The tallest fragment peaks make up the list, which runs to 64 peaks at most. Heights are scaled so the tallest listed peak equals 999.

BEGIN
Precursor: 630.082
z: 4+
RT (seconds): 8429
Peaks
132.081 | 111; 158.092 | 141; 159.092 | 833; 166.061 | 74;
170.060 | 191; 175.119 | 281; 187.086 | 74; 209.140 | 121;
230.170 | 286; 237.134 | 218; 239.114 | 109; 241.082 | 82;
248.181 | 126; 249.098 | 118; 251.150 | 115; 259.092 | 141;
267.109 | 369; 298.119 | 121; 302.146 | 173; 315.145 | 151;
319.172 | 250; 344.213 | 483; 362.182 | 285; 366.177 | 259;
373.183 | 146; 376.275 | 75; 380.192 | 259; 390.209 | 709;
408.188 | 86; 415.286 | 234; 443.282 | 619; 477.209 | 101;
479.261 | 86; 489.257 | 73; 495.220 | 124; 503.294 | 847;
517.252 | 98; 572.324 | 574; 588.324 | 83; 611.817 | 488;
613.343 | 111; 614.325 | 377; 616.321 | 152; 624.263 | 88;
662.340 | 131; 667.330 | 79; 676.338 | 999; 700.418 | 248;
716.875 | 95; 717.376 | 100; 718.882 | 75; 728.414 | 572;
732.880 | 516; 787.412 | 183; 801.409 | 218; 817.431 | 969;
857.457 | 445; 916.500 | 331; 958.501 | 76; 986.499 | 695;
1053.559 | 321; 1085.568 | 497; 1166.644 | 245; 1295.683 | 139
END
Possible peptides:
1. [TMT6plex]-NVEGVEEVHELHVWQLAGSR (0.99)
Modified residues: a TMT 6/10/11-plex tag on the N-terminus | Formula: C108[13C]4H174N31[15N]O34 | Matched intensity: 90% | Bond coverage: 16 of 19 | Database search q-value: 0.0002 | Protein's organism: Homo sapiens | Precursor neutral mass: 2516.299 Da
Fragment ions:
mz,ion
158.092,y1-NH3
159.092,immonium W
175.119,y1
209.140,internal VH-CO
230.170,whole tag
237.134,internal VH
239.114,internal HE-CO
241.082,internal EE-H2O
249.098,internal HE-H2O
251.150,internal LH
259.092,internal EE
267.109,internal HE
302.146,y3-NH3
315.145,internal WQ
319.172,y3
344.213,b1
362.182,internal HEL-H2O
366.177,internal EVH
373.183,y4-NH3
380.192,internal HEL
390.209,y4
415.286,a2
443.282,b2
479.261,internal VHEL
495.220,internal EEVH
503.294,y5
517.252,internal HELH
572.324,b3
611.817,b9(2+)
613.343,y6-H2O
614.325,y6-NH3
667.330,b10-H2O(2+)
676.338,b10(2+)
700.418,a5
716.875,y12(2+)
717.376,y12(2+) iso1
728.414,b5
732.880,b11(2+)
801.409,b12(2+)
817.431,y7
857.457,b6
916.500,y8
958.501,a7
986.499,b7
1053.559,y9
1085.568,b8
1166.644,y10
1295.683,y11

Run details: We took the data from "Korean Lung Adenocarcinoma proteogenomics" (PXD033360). Organism: Homo sapiens. Protein digestion was performed with trypsin. Peptides were fragmented with HCD and the spectra were recorded on Q Exactive.